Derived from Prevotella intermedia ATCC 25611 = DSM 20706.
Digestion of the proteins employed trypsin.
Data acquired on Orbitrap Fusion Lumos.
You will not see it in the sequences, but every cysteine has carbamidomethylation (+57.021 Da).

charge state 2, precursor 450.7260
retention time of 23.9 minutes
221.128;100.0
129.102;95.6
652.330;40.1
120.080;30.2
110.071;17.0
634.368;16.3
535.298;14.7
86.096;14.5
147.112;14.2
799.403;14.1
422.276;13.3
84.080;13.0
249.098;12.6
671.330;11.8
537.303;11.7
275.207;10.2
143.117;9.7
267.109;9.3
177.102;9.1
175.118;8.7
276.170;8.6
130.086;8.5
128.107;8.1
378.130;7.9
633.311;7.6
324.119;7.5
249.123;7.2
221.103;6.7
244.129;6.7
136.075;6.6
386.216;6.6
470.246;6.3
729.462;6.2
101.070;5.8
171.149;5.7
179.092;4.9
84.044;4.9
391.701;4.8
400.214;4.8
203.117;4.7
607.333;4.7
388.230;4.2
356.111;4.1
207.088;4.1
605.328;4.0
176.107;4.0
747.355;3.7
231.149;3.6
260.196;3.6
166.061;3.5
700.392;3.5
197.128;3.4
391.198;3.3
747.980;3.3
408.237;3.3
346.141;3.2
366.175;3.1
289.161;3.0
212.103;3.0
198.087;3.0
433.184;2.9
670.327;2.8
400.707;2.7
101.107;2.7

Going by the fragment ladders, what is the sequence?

The precursor's neutral mass is 899.437 Da, given m/z 450.7260 and charge 2+.

Reading from the C-terminal end, the y series starts at water plus a proton (19.018):
y1 147.112: +128.094 = K
y2 275.207: +128.095 = K
y3 422.276: +147.069 = F
y4 537.303: +115.027 = D
y5 652.330: +115.027 = D
y6 799.403: +147.073 = F
Step from the last y ion to MH+: 101.04 = T

The peptide TFDDFKK is the match, with a theoretical mass of 899.439 Da.

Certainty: high, 99%
Peak assignments:
- y1, 147.112
- y2, 275.207
- y3, 422.276
- y4, 537.303
- y5, 652.330
- y6, 799.403
- b2, 249.123
- y1-H2O, 129.102
- y1-NH3, 130.086
- y6-H2O^2, 391.198
- b3-H2O, 346.141
- a2, 221.128
- int. FDD, 378.130
- imm. K-NH3, 84.080
- imm. K, 101.107
- imm. F, 120.080